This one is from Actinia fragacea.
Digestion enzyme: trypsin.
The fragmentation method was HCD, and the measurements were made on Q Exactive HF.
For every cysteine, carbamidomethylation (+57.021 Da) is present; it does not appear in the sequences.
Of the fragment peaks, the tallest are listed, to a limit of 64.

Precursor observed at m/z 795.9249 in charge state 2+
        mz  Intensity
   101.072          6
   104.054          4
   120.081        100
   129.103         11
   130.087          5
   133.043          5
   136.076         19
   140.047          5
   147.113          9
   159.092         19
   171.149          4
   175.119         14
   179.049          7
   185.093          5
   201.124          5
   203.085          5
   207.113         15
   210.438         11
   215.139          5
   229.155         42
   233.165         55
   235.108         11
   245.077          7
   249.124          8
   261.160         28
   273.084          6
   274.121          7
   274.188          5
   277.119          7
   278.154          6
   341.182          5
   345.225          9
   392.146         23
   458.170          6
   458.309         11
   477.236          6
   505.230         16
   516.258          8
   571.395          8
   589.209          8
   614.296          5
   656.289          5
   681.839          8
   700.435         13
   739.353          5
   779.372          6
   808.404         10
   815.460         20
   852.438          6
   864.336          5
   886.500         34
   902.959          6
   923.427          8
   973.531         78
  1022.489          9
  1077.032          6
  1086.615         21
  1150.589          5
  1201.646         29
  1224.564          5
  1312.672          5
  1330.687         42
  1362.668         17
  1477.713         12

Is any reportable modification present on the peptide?
The answer is no.

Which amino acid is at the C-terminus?
It is arginine (R).

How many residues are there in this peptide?
Its length is 14 residues.

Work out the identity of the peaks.
175.119 y1 +R
274.188 y2 +V
345.225 y3 +A
458.309 y4 +L
571.395 y5 +I
700.435 y6 +E
815.460 y7 +D
886.500 y8 +A
973.531 y9 +S
1086.615 y10 +L
1201.646 y11 +D
1330.687 y12 +E
261.160 b2 +IF
505.230 b4 +ED
1312.672 y12-H2O
233.165 a2
477.236 a4
201.124 internal LS
245.077 internal ED
249.124 internal FE-CO
277.119 internal FE
392.146 internal FED
120.081 imm(F)

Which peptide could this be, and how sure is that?
1) IFEDLSADEILAVR (firm, 99%)